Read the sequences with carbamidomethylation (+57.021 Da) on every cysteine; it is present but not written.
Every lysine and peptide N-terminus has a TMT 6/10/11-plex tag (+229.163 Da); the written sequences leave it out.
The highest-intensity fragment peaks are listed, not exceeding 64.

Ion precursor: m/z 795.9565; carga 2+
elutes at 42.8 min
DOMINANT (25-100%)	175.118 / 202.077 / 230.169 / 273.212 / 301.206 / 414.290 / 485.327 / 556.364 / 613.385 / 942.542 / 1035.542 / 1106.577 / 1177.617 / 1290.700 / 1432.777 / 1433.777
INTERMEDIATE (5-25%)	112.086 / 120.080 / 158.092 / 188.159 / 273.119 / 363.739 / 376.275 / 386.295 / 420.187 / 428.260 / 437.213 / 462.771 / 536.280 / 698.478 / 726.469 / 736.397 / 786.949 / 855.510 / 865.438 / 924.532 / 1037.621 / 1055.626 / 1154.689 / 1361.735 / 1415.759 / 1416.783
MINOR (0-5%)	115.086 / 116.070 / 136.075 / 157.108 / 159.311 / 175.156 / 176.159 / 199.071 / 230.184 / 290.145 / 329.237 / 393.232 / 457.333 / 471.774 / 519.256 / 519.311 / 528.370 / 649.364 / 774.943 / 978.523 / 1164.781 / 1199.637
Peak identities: 175.118 y1, 301.206 b1, 230.169 intact tag, 1177.617 y11, 414.290 b2, 1290.700 y12, 485.327 b3, 613.385 b5, 273.212 a1, 1035.542 y9, 1106.577 y10, 942.542 b8, 556.364 b4, 736.397 y6, 726.469 b6, 1416.783 b12, 855.510 b7, 386.295 a2, 924.532 b8-H2O, 1037.621 b9-H2O, 786.949 parent-H2O++, 420.187 y3-NH3, 865.438 y7, 1055.626 b9, 1154.689 b10, 536.280 y4, 158.092 y1-NH3, 120.080 immonium F, 698.478 a6, 273.119 y2-NH3, 437.213 y3, 112.086 immonium R-NH3, 978.523 y8, 457.333 a3, 528.370 a4, 290.145 y2, 649.364 y5, 519.256 y4-NH3, 157.108 y1-H2O
Top candidate: AIAAGIESIVFDR - almost certain
Mods: only the fixed ones
Chemical formula: C69[13C]4H120N17[15N]O21
Error: +0.3 ppm
From protein: Large ribosomal subunit protein uL18 (rplR, A0AAD1DW15)
Observed mass: 1589.898 Da
Order not fixed by the main ion series: none

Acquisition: Sample species: Chryseobacterium sp. P567. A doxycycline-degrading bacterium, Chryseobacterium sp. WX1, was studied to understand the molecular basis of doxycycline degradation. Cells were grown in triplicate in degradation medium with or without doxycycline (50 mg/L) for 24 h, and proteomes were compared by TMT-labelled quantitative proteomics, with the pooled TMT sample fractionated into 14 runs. The sample: strain: WX1; material: cells; time: 24 h; medium: doxycycline degradation medium. The digest was prepared with trypsin. Data were collected with HCD fragmentation on Orbitrap Exploris 480.